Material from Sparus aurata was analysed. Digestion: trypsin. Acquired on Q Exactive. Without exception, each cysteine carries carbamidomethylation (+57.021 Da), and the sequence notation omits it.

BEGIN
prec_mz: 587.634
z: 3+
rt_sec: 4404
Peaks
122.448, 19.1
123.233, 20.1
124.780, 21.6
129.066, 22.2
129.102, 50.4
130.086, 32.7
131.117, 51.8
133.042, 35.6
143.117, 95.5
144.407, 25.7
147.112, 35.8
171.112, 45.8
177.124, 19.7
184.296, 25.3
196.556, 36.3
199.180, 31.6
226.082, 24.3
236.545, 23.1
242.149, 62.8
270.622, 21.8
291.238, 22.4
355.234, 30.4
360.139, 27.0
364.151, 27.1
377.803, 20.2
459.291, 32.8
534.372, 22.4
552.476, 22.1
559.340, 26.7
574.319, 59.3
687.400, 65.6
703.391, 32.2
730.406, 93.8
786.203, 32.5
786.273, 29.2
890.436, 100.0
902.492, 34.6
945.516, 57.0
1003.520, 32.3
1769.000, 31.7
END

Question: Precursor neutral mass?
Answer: 1759.880 Da. Working: subtract the proton mass 1.00728 from the m/z, then multiply by 3.

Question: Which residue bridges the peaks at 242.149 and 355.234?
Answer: Observed difference: 113.085. Matching residue: leucine or isoleucine (L/I). Residue mass: 113.084.

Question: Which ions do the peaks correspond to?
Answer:
y1: 147.112
y4: 459.291
y5: 574.319
y6: 687.400
y8: 902.492
b2: 242.149
b3: 355.234
y1-18: 129.102
y1-17: 130.086
immonium C(cam): 133.042

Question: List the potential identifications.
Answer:
* LQLSECQSQLDLAQK | 0.99

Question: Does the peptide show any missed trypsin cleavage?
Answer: None were missed.